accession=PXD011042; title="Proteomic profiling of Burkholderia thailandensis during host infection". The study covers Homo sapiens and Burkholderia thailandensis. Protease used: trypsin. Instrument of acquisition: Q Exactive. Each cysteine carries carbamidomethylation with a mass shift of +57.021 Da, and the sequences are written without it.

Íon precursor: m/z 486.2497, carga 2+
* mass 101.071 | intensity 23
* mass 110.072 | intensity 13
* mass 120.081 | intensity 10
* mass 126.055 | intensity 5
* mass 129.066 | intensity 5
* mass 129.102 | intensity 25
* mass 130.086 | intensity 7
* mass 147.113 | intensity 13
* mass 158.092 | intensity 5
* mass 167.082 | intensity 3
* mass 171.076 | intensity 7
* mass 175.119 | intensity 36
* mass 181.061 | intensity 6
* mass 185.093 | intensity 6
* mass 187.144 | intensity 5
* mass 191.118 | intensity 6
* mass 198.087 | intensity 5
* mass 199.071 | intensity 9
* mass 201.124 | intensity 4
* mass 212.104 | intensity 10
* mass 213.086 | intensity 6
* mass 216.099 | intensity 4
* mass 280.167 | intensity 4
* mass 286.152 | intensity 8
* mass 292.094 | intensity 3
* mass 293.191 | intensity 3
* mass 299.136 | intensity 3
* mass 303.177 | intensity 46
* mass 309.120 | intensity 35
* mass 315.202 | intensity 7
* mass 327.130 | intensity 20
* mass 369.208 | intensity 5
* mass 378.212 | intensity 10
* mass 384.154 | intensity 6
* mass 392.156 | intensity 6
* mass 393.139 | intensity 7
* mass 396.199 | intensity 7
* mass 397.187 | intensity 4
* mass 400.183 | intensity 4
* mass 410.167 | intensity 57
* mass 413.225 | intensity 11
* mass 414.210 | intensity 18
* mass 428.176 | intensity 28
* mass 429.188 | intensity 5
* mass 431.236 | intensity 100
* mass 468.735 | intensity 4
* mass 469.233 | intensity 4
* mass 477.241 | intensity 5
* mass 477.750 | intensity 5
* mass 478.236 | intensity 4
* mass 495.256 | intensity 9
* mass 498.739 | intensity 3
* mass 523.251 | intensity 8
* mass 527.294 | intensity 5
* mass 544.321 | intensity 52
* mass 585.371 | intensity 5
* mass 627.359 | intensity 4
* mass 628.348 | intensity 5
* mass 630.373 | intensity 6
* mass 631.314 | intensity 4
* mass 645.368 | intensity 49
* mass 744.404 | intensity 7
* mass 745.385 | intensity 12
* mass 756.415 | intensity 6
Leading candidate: (pyro)-QSQTLQQR, probability 99%
Theoretical neutral mass: 970.4832 Da | Intensity explained: 69% | Bond coverage: 6 of 7 | Protein match: Tim44-like domain protein (C7S16_2918, A0AAW9CUZ7) | Location: 54-61 | Observed mass: 970.485 Da
Assigned peaks: 175.119 is y1 +R, 303.177 is y2 +Q, 431.236 is y3 +Q, 544.321 is y4 +L, 645.368 is y5 +T, 199.071 is b2 +(pyro)-QS, 327.130 is b3 +Q, 428.176 is b4 +T, 158.092 is y1-NH3, 286.152 is y2-NH3, 413.225 is y3-H2O, 414.210 is y3-NH3, 527.294 is y4-NH3, 627.359 is y5-H2O, 378.212 is y6-H2O++, 181.061 is b2-H2O, 309.120 is b3-H2O, 410.167 is b4-H2O, 523.251 is b5-H2O, 171.076 is a2, 299.136 is a3, 400.183 is a4, 477.241 is parent-H2O++, 198.087 is internal SQ-H2O, 216.099 is internal SQ, 101.071 is imm. Q